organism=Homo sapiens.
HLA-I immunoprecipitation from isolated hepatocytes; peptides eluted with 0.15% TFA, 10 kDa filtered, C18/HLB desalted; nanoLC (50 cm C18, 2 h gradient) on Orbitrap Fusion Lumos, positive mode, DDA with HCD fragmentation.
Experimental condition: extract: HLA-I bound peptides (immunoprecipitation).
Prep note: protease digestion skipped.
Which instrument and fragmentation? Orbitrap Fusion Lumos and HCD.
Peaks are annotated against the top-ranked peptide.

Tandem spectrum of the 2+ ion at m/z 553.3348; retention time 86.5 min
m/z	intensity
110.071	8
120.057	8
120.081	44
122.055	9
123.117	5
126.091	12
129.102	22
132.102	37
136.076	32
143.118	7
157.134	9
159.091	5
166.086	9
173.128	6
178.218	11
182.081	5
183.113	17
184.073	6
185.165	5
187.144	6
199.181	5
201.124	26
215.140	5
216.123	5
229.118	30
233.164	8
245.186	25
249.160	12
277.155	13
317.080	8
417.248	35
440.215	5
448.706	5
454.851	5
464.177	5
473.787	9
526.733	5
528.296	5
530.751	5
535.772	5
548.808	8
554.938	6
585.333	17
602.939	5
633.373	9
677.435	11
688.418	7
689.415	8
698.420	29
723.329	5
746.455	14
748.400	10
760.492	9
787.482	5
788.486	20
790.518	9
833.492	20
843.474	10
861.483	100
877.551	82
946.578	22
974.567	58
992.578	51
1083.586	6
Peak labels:
861.483  b7
877.551  y7
974.567  b8
992.578  y8
132.102  y1
136.076  imm(Y)
229.118  b2
698.420  b6
201.124  a2
245.186  y2
946.578  a8
833.492  a7
585.333  b5
277.155  int. IY
249.160  int. IY-CO
677.435  y5
843.474  b7-H2O
790.518  y6
Rank 1: LDSLRIYLL
Reliability: high
Mods: none
Molecular formula: C52H88N12O14
Cleavages seen: 8 of 8
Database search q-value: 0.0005
Protein match: Transformation/transcription domain-associated protein (TRRAP, Q9Y4A5)
Location: 1825-1833
Protein's organism: Homo sapiens
Order not fixed by the main ion series: none